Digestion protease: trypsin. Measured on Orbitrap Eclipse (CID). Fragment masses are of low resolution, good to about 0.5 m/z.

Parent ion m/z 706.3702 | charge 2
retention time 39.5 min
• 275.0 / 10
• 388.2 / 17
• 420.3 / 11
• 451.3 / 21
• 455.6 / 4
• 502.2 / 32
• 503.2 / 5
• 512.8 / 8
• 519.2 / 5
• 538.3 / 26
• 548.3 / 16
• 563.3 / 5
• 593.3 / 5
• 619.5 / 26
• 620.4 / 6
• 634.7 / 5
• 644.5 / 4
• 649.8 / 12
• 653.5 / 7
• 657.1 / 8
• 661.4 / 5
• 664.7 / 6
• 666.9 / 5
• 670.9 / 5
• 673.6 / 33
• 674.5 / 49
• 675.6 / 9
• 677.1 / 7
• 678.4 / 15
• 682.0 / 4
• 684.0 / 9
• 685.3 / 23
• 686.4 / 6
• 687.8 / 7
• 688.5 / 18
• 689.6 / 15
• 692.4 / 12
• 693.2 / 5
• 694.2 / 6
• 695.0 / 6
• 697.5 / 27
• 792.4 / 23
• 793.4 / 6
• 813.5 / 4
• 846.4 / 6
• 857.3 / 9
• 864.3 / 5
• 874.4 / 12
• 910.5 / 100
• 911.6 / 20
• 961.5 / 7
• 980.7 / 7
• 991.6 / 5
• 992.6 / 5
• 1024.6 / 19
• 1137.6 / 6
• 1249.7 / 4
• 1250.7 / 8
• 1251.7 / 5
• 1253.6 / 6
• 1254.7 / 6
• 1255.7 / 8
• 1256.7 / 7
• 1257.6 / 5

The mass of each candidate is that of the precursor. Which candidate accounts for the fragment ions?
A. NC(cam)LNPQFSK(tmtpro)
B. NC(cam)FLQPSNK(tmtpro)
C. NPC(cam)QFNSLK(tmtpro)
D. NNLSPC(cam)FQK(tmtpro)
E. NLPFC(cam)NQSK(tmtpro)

The answer is A. b and y ions matched to peaks: 15 for A, 5 for B, 3 for C, 4 for D and 7 for E.

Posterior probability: 0.99
Assigned peaks:
y1	451.3
y2	538.3
y3	685.3
y4	813.5
y5	910.5
y6	1024.6
y6(2+)	512.8
y7	1137.6
b2	275.0
b3	388.2
b4	502.2
b7	874.4
b8	961.5
b7-17	857.3
a7	846.4
precursor-18(2+)	697.5
b4 13C	503.2
y3 13C	686.4
y5 13C	911.6